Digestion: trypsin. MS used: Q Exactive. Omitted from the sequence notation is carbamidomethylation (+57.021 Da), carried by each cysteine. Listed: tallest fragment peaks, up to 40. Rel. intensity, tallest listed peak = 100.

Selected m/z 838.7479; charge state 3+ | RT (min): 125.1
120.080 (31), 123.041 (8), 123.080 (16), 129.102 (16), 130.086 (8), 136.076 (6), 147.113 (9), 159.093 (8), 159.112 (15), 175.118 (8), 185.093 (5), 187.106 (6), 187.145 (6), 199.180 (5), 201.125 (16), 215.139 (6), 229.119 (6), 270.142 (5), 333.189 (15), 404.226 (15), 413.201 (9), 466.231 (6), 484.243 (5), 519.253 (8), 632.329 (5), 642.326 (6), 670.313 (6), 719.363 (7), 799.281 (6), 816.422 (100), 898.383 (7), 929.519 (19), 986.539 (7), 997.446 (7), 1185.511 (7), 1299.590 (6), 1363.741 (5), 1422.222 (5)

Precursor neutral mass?
Computed: 2513.222 Da. Method: (m/z − 1.00728) × 3.

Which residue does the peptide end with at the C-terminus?
Residue: lysine (K).

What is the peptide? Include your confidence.
VSDGDTWHVMGLSSLLPSLDAWK
Probability correct: 0.99

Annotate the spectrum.
* 129.102 = y1-H2O
* 130.086 = y1-NH3
* 147.113 = y1
* 159.093 = W immonium
* 159.112 = a2
* 185.093 = int PS
* 187.106 = b2
* 229.119 = int LD
* 333.189 = y2
* 404.226 = y3
* 413.201 = int PSLD
* 519.253 = y4
* 632.329 = y5
* 670.313 = int PSLDAW
* 719.363 = y6
* 816.422 = y7
* 898.383 = b8
* 929.519 = y8
* 997.446 = b9
* 1185.511 = b11

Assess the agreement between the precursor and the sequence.
Theoretical m/z = 838.7493, thus error = -1.7 ppm.

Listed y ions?
y1, y2, y3, y4, y5, y6, y7 and y8.

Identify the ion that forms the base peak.
m/z 816.422 is y7: the last 7 residues (PSLDAWK), charge 1+.